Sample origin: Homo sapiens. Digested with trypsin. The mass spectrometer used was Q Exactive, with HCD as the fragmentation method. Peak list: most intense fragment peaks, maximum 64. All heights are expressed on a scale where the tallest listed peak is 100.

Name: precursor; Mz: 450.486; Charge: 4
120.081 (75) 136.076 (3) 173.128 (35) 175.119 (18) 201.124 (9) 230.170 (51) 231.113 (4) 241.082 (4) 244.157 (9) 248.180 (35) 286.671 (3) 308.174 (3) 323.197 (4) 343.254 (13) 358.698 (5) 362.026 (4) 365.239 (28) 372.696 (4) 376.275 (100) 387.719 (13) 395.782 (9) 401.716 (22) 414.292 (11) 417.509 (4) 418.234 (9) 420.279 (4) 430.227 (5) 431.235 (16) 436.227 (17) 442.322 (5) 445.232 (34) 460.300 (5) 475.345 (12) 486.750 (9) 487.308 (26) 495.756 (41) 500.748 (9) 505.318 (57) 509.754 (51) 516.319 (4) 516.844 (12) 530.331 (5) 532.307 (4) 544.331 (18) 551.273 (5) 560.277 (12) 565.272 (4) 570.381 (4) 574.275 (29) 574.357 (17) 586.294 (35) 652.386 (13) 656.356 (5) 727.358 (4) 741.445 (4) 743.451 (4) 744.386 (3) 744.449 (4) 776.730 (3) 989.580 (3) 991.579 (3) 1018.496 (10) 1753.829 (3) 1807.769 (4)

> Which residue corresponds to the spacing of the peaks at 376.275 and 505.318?
With a residue mass of 129.043, glutamate (E) matches the gap of 129.043.

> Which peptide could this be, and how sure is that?
[+229.1629]-RGETESEEFEK[+229.1629] - 0.99

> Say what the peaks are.
ion	m/z
imm F	120.081
whole tag	230.170
y2-H2O^2	244.157
b3^2	286.671
y1	376.275
b5^2	401.716
b6-H2O^2	436.227
b6^2	445.232
y2-H2O	487.308
b7-H2O^2	500.748
y2	505.318
b7^2	509.754
b8-H2O^2	565.272
b8^2	574.275
y3	652.386
b4-NH3	656.356
b7	1018.496